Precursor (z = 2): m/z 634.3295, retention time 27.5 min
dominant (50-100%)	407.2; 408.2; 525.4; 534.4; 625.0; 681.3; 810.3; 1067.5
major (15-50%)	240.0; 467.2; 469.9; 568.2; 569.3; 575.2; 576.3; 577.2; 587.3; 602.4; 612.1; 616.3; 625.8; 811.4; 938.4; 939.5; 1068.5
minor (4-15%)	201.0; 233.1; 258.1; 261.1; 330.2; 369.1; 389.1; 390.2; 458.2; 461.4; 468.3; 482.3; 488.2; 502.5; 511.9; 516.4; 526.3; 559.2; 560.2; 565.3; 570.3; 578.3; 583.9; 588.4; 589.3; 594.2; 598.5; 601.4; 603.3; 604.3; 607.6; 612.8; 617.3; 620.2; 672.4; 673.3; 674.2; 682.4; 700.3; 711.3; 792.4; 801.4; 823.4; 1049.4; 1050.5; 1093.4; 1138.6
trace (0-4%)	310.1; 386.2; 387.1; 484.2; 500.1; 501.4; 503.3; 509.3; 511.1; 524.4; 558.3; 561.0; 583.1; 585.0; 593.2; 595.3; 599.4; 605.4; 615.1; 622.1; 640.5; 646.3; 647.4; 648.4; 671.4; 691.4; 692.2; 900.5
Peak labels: 201.0 b2; 330.2 b3; 458.2 b4; 467.2 y3; 468.3 y3 13C; 469.9 y7++; 534.4 y8++; 568.2 y4; 583.9 y9++; 587.3 b5; 588.4 b5 13C; 625.0 prec-H2O++; 672.4 a6; 681.3 y5; 682.4 y5 13C; 700.3 b6; 792.4 y6-H2O; 801.4 b7; 810.3 y6; 811.4 y6 13C; 938.4 y7; 939.5 y7 13C; 1049.4 y8-H2O; 1067.5 y8; 1068.5 y8 13C
ID: TVEKELTYER
Certainty: 99%
Modifications: none
Intensity explained: 48%
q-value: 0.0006
Residues whose order the peaks leave open: Y8-R10

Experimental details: The enzyme used for digestion was trypsin. The mass spectrometer used was LTQ Orbitrap Velos, with CID as the fragmentation method. Fragment tolerance: 0.5 m/z.